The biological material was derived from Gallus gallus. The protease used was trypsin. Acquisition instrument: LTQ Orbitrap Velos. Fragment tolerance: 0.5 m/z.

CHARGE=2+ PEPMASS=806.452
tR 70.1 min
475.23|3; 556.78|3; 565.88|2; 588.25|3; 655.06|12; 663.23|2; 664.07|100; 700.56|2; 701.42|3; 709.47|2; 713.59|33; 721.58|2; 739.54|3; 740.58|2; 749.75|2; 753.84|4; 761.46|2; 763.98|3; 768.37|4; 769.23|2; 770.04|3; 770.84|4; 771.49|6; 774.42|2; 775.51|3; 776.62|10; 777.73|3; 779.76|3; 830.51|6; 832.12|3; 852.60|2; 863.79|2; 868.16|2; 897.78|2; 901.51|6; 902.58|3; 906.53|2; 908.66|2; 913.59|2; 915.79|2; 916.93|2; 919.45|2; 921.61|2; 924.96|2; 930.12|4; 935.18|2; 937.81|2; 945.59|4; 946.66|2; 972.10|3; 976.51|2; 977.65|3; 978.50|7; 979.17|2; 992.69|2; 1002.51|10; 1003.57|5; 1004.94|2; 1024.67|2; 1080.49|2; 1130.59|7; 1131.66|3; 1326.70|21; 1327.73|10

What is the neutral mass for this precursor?
1610.889 Da, which is the difference m/z − 1.00728 multiplied by 2.

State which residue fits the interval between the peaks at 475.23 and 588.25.
Gap 113.02: leucine or isoleucine (L/I), residue mass 113.08.

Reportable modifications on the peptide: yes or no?
No, none to report.

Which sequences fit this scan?
SVVPVQTAEILQEAK (0.99)

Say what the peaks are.
- 664.07: y12 2+
- 713.59: y13 2+
- 1326.70: y12
- 655.06: y12-H2O 2+
- 1327.73: y12 isotope
- 1002.51: y9
- 1130.59: y10
- 830.51: y7
- 901.51: y8
- 1003.57: y9 isotope
- 902.58: y8 isotope
- 588.25: y5
- 1131.66: y10 isotope
- 701.42: y6
- 475.23: y4

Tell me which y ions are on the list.
y4, y5, y6, y7, y8, y9, y10, y12 and y13.

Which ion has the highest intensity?
The signal at m/z 664.07 is annotated y12 2+: the last 12 residues (PVQTAEILQEAK), charge 2+.

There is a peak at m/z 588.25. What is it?
At m/z 588.25: y5, corresponding to the last 5 residues (LQEAK), charge 1+.

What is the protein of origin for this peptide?
Acrosin (ACRL, A0A8V0Y0N1), residues 189 to 203 (shared; other genes: 1).